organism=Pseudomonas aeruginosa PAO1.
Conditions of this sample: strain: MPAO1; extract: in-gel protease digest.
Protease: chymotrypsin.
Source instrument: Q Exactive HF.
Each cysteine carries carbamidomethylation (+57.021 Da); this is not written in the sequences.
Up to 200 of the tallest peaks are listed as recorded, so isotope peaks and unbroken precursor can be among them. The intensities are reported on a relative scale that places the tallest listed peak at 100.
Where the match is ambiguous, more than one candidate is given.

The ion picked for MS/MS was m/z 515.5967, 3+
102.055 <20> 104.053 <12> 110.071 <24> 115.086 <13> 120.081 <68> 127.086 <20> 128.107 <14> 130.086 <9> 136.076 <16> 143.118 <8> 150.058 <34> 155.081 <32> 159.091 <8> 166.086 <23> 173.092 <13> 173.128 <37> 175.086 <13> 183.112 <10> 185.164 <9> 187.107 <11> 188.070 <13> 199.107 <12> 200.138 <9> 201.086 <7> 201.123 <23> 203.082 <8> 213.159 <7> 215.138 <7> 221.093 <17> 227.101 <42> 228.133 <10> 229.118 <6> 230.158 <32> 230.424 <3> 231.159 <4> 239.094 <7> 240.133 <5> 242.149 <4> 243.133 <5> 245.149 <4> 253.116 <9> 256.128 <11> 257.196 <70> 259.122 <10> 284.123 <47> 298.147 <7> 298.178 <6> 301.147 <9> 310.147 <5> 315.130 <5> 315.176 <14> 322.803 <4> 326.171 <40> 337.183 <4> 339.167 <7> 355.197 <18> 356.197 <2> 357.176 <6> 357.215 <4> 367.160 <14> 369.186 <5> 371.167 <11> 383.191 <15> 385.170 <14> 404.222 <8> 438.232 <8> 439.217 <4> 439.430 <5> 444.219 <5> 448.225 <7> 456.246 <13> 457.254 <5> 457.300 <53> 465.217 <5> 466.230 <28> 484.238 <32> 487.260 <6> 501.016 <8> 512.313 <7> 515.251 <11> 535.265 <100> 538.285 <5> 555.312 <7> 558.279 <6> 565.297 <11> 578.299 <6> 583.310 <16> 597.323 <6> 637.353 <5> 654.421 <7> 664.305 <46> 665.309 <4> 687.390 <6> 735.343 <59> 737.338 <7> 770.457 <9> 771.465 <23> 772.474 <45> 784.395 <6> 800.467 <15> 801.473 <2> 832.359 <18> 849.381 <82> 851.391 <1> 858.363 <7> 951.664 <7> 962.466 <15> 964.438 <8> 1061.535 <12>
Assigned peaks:
ion	m/z
y1	150.06
y2	221.09
y4	448.23
y5	535.27
y6	664.31
y7	735.34
y8	849.38
y9	962.47
y10	1061.54
b2	201.12
b4	355.20
b5	484.24
b6	583.31
y8-NH3	832.36
b2-H2O	183.11
b3-H2O	240.13
b4-H2O	337.18
b5-H2O	466.23
b6-H2O	565.30
a2	173.13
a5	456.25
a6	555.31
int. TGP	256.13
int. GPE	284.12
int. NAE	315.13
int. SRA	315.18
int. PEV	326.17
int. GPEV	383.19
int. TGPE	385.17
int. AESR	444.22
immonium E	102.06
immonium M	104.05
b4 M+1	356.20
a5 M+1	457.25
y6 M+1	665.31
Top candidate: VTGPEVINAESRAAM, probability 99%
Mods: none | Formula: C64H109N19O23S | Calculated mass: 1543.7664 Da | Mass error: +1.2 ppm | Explained intensity: 46% | Cleavages seen: 11 of 14 | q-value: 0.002 | Protein match: Ketol-acid reductoisomerase (NADP(+)) (ilvC, Q9HVA2) | Residues: 260-274 | Peptide ends: one end was not made by the enzyme